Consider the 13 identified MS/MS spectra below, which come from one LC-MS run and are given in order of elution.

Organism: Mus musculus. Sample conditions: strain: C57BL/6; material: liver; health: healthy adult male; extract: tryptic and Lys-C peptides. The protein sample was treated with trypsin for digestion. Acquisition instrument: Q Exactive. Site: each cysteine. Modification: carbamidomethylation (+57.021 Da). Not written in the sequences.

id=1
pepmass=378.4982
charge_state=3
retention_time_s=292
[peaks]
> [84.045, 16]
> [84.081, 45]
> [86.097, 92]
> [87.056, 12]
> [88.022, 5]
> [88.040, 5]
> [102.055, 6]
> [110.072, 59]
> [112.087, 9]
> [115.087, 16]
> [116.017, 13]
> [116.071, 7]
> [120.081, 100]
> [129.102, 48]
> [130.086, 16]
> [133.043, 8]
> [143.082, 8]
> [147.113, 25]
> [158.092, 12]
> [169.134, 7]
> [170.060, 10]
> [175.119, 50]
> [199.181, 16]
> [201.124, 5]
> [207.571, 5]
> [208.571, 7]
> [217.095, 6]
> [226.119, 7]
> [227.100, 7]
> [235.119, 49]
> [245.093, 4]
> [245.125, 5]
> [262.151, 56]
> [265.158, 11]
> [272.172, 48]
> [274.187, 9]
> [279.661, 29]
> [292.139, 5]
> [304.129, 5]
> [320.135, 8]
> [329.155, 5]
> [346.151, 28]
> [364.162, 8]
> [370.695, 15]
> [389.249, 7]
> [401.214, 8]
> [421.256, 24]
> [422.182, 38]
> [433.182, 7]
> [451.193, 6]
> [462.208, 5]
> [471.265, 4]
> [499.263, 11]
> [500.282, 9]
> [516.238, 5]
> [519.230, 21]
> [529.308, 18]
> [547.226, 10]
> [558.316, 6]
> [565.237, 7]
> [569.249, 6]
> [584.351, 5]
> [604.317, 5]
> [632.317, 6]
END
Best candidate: HPESNFCSR
Probability: 0.99
Competing matches: none close
Precursor error: +0.7 ppm
Fragment matches: 175.119 [y1]; 262.151 [y2]; 422.182 [y3]; 569.249 [y4]; 235.119 [b2]; 364.162 [b3]; 451.193 [b4]; 565.237 [b5]; 158.092 [y1-NH3]; 245.125 [y2-NH3]; 346.151 [b3-H2O]; 433.182 [b4-H2O]; 217.095 [b4-H2O^2+]; 547.226 [b5-H2O]; 227.100 [internal PE]; 84.045 [immonium E-H2O]; 87.056 [immonium N]; 102.055 [immonium E]; 110.072 [immonium H]; 112.087 [immonium R-NH3]; 120.081 [immonium F]; 133.043 [immonium C(cam)]

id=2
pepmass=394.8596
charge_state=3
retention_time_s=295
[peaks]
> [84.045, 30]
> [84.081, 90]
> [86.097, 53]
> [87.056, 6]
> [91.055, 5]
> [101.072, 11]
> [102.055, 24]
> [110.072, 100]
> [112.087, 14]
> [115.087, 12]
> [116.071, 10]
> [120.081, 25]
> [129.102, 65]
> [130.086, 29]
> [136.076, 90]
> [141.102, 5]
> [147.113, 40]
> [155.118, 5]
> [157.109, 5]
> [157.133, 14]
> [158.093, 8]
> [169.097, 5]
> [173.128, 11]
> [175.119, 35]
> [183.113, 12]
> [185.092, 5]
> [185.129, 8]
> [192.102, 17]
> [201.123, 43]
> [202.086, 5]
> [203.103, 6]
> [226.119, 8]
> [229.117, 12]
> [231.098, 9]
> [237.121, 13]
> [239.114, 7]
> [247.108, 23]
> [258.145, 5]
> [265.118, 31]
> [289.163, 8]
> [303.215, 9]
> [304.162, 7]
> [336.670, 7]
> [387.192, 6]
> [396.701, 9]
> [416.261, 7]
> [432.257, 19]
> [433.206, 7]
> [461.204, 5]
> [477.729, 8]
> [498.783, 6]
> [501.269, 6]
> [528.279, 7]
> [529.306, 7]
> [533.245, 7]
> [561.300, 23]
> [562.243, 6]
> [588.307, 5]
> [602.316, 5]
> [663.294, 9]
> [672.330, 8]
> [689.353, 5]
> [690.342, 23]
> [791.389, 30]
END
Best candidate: VEYTEEERK
Probability: 0.99
Competing matches: none close
Precursor error: +0.5 ppm
Fragment matches: 147.113 [y1]; 303.215 [y2]; 432.257 [y3]; 561.300 [y4]; 690.342 [y5]; 791.389 [y6]; 477.729 [y7^2+]; 229.117 [b2]; 129.102 [y1-H2O]; 130.086 [y1-NH3]; 672.330 [y5-H2O]; 336.670 [y5-H2O^2+]; 387.192 [y6-H2O^2+]; 533.245 [y8-H2O^2+]; 201.123 [a2]; 84.045 [immonium E-H2O]; 84.081 [immonium K-NH3]; 102.055 [immonium E]; 112.087 [immonium R-NH3]; 136.076 [immonium Y]

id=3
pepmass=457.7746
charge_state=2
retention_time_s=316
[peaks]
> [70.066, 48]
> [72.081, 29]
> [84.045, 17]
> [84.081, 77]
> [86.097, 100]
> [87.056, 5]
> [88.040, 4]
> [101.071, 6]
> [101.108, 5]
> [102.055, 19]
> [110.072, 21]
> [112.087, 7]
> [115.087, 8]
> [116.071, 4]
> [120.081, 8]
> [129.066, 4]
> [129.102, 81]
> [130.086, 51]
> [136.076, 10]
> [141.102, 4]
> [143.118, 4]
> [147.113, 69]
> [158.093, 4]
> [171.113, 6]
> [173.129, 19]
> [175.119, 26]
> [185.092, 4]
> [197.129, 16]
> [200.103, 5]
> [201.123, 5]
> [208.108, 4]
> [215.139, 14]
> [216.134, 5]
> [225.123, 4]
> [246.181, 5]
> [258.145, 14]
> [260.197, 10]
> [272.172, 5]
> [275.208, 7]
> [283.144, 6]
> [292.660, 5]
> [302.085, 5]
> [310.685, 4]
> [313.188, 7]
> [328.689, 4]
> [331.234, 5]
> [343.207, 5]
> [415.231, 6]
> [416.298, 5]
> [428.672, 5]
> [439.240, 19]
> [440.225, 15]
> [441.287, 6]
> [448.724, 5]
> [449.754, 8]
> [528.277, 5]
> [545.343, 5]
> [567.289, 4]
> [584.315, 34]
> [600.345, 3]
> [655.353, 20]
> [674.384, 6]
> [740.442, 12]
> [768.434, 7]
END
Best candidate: RLAQDALK
Probability: 0.85
Competing matches: none close
Precursor error: +0.1 ppm
Fragment matches: 147.113 [y1]; 260.197 [y2]; 331.234 [y3]; 584.315 [b5]; 292.660 [b5^2+]; 655.353 [b6]; 768.434 [b7]; 129.102 [y1-H2O]; 130.086 [y1-NH3]; 567.289 [b5-NH3]; 740.442 [a7]; 313.188 [internal LAQ]; 84.045 [immonium Q-NH3]; 84.081 [immonium K-NH3]; 86.097 [immonium L/I]; 88.040 [immonium D]; 101.071 [immonium Q]; 101.108 [immonium K]; 112.087 [immonium R-NH3]

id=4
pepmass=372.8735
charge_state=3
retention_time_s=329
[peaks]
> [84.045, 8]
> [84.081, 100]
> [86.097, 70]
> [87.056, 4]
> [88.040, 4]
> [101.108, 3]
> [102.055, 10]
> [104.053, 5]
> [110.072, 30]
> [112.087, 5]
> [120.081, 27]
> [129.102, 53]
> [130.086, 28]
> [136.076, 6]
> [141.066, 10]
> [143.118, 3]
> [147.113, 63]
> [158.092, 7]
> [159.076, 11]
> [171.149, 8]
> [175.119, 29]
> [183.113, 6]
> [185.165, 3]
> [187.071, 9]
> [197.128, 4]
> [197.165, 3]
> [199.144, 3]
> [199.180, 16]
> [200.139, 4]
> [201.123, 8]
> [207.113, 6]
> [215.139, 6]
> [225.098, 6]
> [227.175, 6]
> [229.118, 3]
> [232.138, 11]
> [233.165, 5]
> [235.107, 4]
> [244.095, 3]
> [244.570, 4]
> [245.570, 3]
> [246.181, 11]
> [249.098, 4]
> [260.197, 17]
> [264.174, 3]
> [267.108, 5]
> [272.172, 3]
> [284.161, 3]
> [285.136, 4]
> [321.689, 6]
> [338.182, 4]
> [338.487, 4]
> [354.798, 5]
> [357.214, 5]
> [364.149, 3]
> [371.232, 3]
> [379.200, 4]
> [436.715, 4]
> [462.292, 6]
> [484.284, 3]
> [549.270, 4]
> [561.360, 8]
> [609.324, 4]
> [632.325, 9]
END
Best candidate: KIEHSFEVK
Probability: 0.95
Competing matches: none close
Precursor error: +1.0 ppm
Fragment matches: 147.113 [y1]; 246.181 [y2]; 609.324 [y5]; 371.232 [b3]; 129.102 [y1-H2O]; 130.086 [y1-NH3]; 357.214 [y3-H2O]; 101.108 [a1]; 364.149 [internal SFE]; 84.045 [immonium E-H2O]; 84.081 [immonium K-NH3]; 86.097 [immonium L/I]; 102.055 [immonium E]; 110.072 [immonium H]; 120.081 [immonium F]

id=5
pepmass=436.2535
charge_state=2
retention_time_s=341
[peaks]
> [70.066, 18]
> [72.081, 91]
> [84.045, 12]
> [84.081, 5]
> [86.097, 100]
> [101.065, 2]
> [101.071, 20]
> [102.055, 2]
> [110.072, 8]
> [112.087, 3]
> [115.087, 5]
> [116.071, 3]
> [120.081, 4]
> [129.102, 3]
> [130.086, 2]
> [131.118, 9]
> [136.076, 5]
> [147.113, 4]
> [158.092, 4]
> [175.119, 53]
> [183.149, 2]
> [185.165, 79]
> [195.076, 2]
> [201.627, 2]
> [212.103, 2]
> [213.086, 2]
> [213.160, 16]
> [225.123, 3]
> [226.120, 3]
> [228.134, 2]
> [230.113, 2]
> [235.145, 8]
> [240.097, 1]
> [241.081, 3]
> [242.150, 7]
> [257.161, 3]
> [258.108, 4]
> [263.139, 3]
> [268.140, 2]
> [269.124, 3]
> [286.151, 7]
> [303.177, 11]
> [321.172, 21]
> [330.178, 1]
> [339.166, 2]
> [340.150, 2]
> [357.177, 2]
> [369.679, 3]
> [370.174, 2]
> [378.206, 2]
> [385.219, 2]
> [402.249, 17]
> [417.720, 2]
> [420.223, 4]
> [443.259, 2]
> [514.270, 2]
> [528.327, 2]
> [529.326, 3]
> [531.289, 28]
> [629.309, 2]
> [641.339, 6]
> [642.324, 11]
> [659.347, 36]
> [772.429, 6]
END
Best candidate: VLQEVQR
Probability: 0.99
Competing matches: none close
Precursor error: +0.2 ppm
Fragment matches: 175.119 [y1]; 303.177 [y2]; 402.249 [y3]; 531.289 [y4]; 659.347 [y5]; 330.178 [y5^2+]; 772.429 [y6]; 213.160 [b2]; 158.092 [y1-NH3]; 286.151 [y2-NH3]; 385.219 [y3-NH3]; 641.339 [y5-H2O]; 642.324 [y5-NH3]; 321.172 [y5-H2O^2+]; 378.206 [y6-NH3^2+]; 185.165 [a2]; 228.134 [internal VQ]; 230.113 [internal QE-CO]; 240.097 [internal QE-H2O]; 242.150 [internal LQ]; 258.108 [internal QE]; 339.166 [internal QEV-H2O]; 357.177 [internal QEV]; 72.081 [immonium V]; 84.045 [immonium E-H2O]; 86.097 [immonium L/I]; 101.071 [immonium Q]; 102.055 [immonium E]; 112.087 [immonium R-NH3]

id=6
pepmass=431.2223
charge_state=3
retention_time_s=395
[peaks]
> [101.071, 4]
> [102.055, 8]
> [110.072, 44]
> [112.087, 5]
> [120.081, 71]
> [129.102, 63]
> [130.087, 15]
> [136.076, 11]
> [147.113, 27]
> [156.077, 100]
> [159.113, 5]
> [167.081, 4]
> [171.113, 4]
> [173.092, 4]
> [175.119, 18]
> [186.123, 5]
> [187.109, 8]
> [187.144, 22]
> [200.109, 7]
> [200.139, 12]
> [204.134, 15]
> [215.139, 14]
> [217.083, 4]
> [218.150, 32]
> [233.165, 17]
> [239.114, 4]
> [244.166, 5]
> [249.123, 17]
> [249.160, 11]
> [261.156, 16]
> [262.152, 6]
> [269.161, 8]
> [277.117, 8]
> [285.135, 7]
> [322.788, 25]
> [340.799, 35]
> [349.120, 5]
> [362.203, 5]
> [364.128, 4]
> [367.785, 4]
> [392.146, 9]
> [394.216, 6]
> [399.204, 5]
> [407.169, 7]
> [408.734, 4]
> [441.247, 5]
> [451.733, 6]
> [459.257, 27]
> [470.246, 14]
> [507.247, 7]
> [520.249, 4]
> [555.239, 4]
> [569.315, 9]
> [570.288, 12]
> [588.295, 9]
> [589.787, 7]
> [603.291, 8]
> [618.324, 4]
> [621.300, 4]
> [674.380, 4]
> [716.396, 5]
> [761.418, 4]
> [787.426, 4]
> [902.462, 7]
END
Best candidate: IFEDAKEPTGGK
Probability: 0.99
Competing matches: none close
Precursor error: -0.4 ppm
Fragment matches: 147.113 [y1]; 204.134 [y2]; 362.203 [y4]; 459.257 [y5]; 588.295 [y6]; 716.396 [y7]; 787.426 [y8]; 394.216 [y8^2+]; 902.462 [y9]; 451.733 [y9^2+]; 589.787 [y11^2+]; 261.156 [b2]; 129.102 [y1-H2O]; 130.087 [y1-NH3]; 186.123 [y2-H2O]; 187.109 [y2-NH3]; 173.092 [y4-NH3^2+]; 441.247 [y5-H2O]; 570.288 [y6-H2O]; 507.247 [b9-H2O^2+]; 233.165 [a2]; 392.146 [internal FED]; 102.055 [immonium E]; 120.081 [immonium F]

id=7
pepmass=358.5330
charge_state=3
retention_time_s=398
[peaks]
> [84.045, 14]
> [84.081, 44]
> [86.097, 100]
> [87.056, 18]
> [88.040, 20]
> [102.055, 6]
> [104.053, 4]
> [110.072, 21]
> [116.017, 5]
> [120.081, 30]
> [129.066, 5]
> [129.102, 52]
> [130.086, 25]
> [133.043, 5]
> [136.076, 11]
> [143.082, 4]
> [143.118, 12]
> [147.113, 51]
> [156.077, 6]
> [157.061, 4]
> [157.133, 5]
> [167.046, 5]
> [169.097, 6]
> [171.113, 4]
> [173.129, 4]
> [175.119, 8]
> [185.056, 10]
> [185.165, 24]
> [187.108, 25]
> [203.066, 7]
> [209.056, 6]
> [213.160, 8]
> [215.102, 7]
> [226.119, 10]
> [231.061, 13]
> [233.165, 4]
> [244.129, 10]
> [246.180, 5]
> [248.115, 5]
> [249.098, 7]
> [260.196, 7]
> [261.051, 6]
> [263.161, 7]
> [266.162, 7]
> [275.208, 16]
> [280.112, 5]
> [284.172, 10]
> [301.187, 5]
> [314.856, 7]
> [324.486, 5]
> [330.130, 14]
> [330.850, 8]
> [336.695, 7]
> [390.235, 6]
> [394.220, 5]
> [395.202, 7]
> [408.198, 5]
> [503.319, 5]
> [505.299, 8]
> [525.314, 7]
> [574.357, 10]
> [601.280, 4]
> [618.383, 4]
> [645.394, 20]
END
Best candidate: VDDVAALDKK
Probability: 0.99
Competing matches: none close
Precursor error: +0.7 ppm
Fragment matches: 147.113 [y1]; 275.208 [y2]; 390.235 [y3]; 503.319 [y4]; 574.357 [y5]; 645.394 [y6]; 215.102 [b2]; 330.130 [b3]; 129.102 [y1-H2O]; 130.086 [y1-NH3]; 187.108 [a2]; 84.081 [immonium K-NH3]; 86.097 [immonium L/I]; 88.040 [immonium D]

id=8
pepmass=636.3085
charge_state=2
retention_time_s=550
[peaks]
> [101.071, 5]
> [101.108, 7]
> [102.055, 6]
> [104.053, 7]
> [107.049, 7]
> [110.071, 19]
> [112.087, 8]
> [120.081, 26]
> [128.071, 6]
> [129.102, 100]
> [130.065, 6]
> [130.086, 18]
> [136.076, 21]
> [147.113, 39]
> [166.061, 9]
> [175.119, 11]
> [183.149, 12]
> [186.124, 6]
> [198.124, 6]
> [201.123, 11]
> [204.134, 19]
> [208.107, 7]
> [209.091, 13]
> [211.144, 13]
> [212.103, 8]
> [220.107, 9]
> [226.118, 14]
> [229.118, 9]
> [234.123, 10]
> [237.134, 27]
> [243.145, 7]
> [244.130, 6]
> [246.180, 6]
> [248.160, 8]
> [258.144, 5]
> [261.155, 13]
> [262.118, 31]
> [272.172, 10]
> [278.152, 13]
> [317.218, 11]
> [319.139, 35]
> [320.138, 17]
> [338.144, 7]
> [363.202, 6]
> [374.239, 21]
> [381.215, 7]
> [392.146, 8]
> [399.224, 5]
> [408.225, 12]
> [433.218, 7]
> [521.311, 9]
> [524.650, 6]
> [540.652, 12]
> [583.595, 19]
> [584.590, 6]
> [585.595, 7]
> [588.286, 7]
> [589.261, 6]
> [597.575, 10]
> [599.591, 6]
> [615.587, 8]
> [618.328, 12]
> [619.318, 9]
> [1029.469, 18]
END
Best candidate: KNPNTEFYMK
Probability: 0.90
Competing matches: none close
Precursor error: +0.7 ppm
Fragment matches: 147.113 [y1]; 278.152 [y2]; 588.286 [y4]; 1029.469 [y8]; 243.145 [b2]; 129.102 [y1-H2O]; 130.086 [y1-NH3]; 226.118 [b2-NH3]; 101.108 [a1]; 589.261 [internal PNTEF]; 102.055 [immonium E]; 104.053 [immonium M]; 120.081 [immonium F]; 136.076 [immonium Y]

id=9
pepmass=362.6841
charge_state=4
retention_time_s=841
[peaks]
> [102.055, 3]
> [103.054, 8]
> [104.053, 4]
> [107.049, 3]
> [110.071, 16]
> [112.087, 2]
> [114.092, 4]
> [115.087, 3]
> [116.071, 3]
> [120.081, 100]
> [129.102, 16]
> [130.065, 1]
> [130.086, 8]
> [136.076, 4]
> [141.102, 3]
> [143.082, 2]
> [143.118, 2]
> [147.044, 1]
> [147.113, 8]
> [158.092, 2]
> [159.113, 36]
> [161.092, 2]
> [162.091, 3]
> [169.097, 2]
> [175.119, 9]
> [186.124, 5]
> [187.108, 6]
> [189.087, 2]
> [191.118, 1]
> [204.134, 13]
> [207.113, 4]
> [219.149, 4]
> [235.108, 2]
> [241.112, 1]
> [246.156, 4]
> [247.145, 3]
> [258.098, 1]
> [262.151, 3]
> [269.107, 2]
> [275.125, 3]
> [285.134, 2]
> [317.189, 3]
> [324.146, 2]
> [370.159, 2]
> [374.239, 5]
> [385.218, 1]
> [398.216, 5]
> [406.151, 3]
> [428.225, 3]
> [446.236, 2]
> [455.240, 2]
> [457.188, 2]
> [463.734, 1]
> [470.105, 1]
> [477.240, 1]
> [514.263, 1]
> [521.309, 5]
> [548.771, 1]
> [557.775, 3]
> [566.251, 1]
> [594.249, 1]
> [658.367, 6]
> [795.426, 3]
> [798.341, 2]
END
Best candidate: FSVSTMHHFGLGK
Probability: 0.99
Competing matches: none close
Precursor error: -0.4 ppm
Fragment matches: 147.113 [y1]; 204.134 [y2]; 159.113 [y3^2+]; 374.239 [y4]; 521.309 [y5]; 658.367 [y6]; 795.426 [y7]; 398.216 [y7^2+]; 463.734 [y8^2+]; 514.263 [y9^2+]; 557.775 [y10^2+]; 235.108 [b2]; 566.251 [b10^2+]; 129.102 [y1-H2O]; 130.086 [y1-NH3]; 186.124 [y2-H2O]; 187.108 [y2-NH3]; 548.771 [y10-H2O^2+]; 207.113 [a2]; 161.092 [internal ST-CO]; 189.087 [internal ST]; 241.112 [internal MH-CO]; 269.107 [internal MH]; 275.125 [internal HH]; 285.134 [internal HF]; 455.240 [internal HFGL]; 457.188 [internal STMH]; 104.053 [immonium M]; 110.071 [immonium H]; 120.081 [immonium F]

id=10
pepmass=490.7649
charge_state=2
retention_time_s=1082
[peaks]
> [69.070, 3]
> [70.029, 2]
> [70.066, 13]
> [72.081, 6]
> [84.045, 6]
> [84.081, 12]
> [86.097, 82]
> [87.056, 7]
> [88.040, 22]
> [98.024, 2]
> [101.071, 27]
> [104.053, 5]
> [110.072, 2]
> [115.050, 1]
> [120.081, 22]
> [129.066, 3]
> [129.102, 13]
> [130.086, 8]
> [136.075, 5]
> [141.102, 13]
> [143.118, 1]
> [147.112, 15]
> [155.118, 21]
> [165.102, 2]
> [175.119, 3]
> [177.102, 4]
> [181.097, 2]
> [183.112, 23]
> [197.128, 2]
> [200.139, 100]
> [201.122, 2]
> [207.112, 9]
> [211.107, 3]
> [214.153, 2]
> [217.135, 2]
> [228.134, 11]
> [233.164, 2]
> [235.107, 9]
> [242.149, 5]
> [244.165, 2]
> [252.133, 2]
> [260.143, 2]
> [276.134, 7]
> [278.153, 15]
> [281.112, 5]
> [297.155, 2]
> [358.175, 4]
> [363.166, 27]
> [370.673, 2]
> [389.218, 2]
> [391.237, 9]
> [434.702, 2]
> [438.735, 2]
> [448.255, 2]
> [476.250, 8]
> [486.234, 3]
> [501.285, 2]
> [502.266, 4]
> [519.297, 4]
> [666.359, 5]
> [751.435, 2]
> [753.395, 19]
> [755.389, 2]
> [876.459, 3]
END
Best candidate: NISFQIMK
Probability: 0.99
Competing matches: none close
Precursor error: -0.9 ppm
Fragment matches: 147.112 [y1]; 278.153 [y2]; 391.237 [y3]; 519.297 [y4]; 666.359 [y5]; 753.395 [y6]; 228.134 [b2]; 129.102 [y1-H2O]; 130.086 [y1-NH3]; 260.143 [y2-H2O]; 501.285 [y4-H2O]; 502.266 [y4-NH3]; 211.107 [b2-NH3]; 297.155 [b3-H2O]; 87.056 [a1]; 200.139 [a2]; 183.112 [internal IS-H2O]; 201.122 [internal IS]; 207.112 [internal SF-CO]; 214.153 [internal QI-CO]; 235.107 [internal SF]; 242.149 [internal QI]; 276.134 [internal FQ]; 363.166 [internal SFQ]; 389.218 [internal FQI]; 476.250 [internal ISFQ]; 84.045 [immonium Q-NH3]; 84.081 [immonium K-NH3]; 86.097 [immonium L/I]; 101.071 [immonium Q]; 104.053 [immonium M]; 120.081 [immonium F]

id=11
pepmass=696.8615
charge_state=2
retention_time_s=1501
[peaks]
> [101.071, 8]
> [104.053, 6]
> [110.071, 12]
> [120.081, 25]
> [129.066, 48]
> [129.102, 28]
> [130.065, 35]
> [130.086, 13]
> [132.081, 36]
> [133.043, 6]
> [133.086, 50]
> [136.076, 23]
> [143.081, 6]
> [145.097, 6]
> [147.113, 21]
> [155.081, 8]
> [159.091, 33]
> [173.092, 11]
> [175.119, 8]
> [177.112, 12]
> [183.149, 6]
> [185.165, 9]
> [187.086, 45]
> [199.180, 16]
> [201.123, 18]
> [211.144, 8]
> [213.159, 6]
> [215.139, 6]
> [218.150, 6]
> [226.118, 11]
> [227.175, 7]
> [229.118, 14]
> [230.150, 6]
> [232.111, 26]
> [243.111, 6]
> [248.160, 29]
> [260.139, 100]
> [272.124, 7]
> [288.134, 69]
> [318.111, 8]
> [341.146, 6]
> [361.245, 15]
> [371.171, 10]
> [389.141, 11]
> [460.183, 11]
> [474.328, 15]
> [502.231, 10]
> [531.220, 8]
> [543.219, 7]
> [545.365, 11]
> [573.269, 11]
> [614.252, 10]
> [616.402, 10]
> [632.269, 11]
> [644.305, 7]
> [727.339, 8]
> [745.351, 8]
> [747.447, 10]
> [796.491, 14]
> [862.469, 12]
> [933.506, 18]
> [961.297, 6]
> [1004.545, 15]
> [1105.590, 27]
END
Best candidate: TWTAADMAALITK
Probability: 0.99
Competing matches: none close
Precursor error: -2.5 ppm
Fragment matches: 147.113 [y1]; 248.160 [y2]; 361.245 [y3]; 474.328 [y4]; 545.365 [y5]; 616.402 [y6]; 747.447 [y7]; 862.469 [y8]; 933.506 [y9]; 1004.545 [y10]; 1105.590 [y11]; 288.134 [b2]; 129.102 [y1-H2O]; 130.086 [y1-NH3]; 230.150 [y2-H2O]; 371.171 [b3-H2O]; 260.139 [a2]; 318.111 [internal ADM]; 104.053 [immonium M]; 159.091 [immonium W]

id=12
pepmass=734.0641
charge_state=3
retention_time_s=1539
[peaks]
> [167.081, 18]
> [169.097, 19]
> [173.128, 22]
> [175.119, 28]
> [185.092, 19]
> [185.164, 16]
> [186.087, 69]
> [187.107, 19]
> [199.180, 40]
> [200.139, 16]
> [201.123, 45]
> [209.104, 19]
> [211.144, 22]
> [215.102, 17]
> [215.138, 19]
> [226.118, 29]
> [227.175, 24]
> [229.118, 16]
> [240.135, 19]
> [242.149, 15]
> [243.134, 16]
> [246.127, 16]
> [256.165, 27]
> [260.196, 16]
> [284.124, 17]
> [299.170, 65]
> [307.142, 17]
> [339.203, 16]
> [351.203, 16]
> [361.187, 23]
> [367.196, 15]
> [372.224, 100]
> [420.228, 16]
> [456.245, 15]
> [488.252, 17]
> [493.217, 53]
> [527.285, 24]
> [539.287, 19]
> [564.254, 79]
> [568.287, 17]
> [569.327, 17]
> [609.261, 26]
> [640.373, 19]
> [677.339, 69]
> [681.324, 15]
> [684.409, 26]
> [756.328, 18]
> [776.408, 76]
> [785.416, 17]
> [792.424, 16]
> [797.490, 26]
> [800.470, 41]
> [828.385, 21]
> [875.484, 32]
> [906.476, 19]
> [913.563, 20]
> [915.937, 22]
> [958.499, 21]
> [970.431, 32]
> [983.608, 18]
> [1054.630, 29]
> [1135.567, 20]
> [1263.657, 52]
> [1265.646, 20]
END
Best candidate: AALLEAAPSLPSGFVVLASCAR
Probability: 0.90
Competing matches: none close
Precursor error: -0.8 ppm
Fragment matches: 175.119 [y1]; 493.217 [y4]; 564.254 [y5]; 677.339 [y6]; 776.408 [y7]; 875.484 [y8]; 1263.657 [y12]; 256.165 [b3]; 569.327 [b6]; 640.373 [b7]; 240.135 [internal AAP]; 488.252 [internal PSGFV]
Likely also present: ANLIASVLAQIPQK/2 at m/z 733.44, with 186.087 [b2]; 299.170 [b3]; 372.224 [y3]; 797.490 [y7]; 1054.630 [y10]

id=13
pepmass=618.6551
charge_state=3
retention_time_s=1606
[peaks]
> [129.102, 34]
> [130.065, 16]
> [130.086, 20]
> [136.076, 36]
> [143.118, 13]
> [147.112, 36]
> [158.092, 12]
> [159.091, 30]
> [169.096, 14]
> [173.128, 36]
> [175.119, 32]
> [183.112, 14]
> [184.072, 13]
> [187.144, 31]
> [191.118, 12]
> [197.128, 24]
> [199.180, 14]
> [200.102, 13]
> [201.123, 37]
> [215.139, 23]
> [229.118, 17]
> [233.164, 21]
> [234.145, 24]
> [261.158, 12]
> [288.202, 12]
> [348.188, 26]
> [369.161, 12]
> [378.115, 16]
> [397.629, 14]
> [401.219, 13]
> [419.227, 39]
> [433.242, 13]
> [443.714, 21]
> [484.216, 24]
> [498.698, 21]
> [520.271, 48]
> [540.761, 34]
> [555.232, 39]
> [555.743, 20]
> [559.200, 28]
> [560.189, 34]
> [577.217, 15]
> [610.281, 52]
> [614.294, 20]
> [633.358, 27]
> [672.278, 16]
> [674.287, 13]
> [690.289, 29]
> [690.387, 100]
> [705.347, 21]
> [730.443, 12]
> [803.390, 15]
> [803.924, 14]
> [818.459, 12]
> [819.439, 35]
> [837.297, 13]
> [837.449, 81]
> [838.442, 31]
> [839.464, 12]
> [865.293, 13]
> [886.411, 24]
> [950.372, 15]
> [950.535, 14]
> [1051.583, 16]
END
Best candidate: QAMMDIITLFGLTANSK
Probability: 0.99
Competing matches: none close
Precursor error: +0.4 ppm
Fragment matches: 147.112 [y1]; 234.145 [y2]; 348.188 [y3]; 419.227 [y4]; 520.271 [y5]; 633.358 [y6]; 690.387 [y7]; 837.449 [y8]; 950.535 [y9]; 1051.583 [y10]; 200.102 [b2]; 577.217 [b5]; 690.289 [b6]; 803.390 [b7]; 129.102 [y1-H2O]; 130.086 [y1-NH3]; 401.219 [y4-H2O]; 819.439 [y8-H2O]; 559.200 [b5-H2O]; 560.189 [b5-NH3]; 672.278 [b6-H2O]; 886.411 [b8-H2O]; 187.144 [internal IT-CO]; 197.128 [internal IT-H2O]; 201.123 [internal DI-CO]; 215.139 [internal IT]; 229.118 [internal DI]; 233.164 [internal LF-CO]; 261.158 [internal LF]; 378.115 [internal MMD]